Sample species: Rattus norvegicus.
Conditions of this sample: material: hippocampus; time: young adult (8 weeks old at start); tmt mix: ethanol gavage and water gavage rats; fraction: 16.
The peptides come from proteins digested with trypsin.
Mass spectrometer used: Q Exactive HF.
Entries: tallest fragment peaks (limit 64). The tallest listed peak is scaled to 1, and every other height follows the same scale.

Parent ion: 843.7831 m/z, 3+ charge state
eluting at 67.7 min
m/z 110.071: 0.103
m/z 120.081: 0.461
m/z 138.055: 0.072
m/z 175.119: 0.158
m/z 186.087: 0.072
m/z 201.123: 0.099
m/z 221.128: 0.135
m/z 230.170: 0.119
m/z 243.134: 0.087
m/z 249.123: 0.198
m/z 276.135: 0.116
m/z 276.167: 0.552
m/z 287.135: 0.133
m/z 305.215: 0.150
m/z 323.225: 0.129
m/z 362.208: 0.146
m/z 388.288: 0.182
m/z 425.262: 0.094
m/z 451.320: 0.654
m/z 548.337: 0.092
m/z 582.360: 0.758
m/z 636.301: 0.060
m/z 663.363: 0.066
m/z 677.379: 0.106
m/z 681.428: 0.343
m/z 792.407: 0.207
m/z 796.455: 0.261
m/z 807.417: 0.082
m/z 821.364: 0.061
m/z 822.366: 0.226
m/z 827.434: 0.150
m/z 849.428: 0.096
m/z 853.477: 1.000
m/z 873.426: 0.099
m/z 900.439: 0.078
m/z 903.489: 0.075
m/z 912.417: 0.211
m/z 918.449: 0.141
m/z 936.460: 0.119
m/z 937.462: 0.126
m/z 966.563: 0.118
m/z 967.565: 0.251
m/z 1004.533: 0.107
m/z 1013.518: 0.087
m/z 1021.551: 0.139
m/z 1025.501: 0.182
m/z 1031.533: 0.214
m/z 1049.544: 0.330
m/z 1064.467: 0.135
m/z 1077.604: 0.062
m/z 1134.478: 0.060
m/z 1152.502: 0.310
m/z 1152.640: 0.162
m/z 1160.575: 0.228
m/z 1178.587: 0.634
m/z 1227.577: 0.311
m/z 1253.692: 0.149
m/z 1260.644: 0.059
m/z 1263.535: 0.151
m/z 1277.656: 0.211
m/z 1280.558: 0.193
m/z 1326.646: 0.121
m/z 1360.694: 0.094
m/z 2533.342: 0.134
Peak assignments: y1 = 451.32, y2 = 582.36, y3 = 681.43, y4 = 796.46, y5 = 853.48, y6 = 966.56, b3 = 677.38, b4 = 792.41, b5 = 849.43, b6 = 936.46, b7 = 1049.54, b8 = 1178.59, b9 = 1277.66, y7-NH3 = 1077.60, b6-H2O = 918.45, b7-H2O = 1031.53, b8-H2O = 1160.58, b10-H2O = 1360.69, a7 = 1021.55, GQ internal = 186.09, SL internal = 201.12, LE internal = 243.13, TGQ internal = 287.14, DK[TMTpro] internal = 548.34, DK[TMTpro]D internal = 663.36, cleaved tag = 305.22, b6 M+1 = 937.46
Top candidate: EDK[TMTpro]DGSLEVTGQLGDVMK[TMTpro] 99%
PTMs: a TMTpro tag on K3 and a TMTpro tag on K18
Molecular formula: C95[13C]14H183N23[15N]4O38S
Monoisotopic mass: 2528.3289 Da
Precursor error: -0.6 ppm
Explained intensity: 52%
Cleavages seen: 13 of 17
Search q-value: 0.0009
From protein: Lon protease homolog, mitochondrial (Lonp1, Q924S5)
Residues: 784-801
Neutral mass: 2528.327 Da
Residues whose order the peaks leave open: E1-K3, T10-Q12